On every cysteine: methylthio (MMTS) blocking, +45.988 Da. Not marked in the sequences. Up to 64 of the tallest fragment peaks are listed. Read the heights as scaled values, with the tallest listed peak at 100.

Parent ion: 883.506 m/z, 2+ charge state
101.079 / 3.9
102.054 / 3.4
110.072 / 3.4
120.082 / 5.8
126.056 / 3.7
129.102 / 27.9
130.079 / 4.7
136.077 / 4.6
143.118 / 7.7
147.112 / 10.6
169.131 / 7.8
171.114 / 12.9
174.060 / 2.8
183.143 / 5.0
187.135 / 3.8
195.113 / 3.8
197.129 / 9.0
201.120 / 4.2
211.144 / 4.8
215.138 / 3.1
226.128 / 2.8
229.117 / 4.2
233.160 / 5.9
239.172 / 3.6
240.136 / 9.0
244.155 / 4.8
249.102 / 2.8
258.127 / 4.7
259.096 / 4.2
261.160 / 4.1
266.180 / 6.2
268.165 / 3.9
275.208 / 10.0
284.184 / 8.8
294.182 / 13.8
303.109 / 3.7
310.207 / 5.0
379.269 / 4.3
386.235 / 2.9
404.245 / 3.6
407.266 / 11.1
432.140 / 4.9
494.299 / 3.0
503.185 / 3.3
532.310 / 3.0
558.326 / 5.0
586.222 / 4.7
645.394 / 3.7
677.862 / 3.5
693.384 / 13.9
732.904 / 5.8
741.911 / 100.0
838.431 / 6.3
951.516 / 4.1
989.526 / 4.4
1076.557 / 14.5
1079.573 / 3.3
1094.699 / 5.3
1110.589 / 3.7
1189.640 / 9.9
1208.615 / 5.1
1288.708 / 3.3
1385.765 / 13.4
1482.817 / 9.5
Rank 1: GLLPPVISSQELQEKK - confident
Theoretical neutral mass: 1764.9985 Da | Share of listed intensity explained: 63% | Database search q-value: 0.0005 | Order taken from the database: G1-L2, S9-E11
Peak assignments: 102.05 imm(E), 129.10 y(1)-H2O, 143.12 a(2), 147.11 y(1), 171.11 b(2), 195.11 int PP, 197.13 int PV, 211.14 int LP, 275.21 y(2), 294.18 int PPV, 386.24 y(3)-H2O, 404.25 y(3), 407.27 int LPPV, 494.30 int PPVIS, 532.31 y(4), 645.39 y(5), 693.38 y(12)++, 732.90 y(13)-H2O++, 741.91 y(13)++, 989.53 y(8), 1076.56 y(9), 1189.64 y(10), 1288.71 y(11), 1385.77 y(12), 1482.82 y(13)

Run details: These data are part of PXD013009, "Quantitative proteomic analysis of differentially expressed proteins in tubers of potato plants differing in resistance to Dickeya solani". Sampled organism(s): Solanum tuberosum. Recorded for this sample: material: tuber tissue. Digestion enzyme: trypsin. The instrument used was Q Exactive.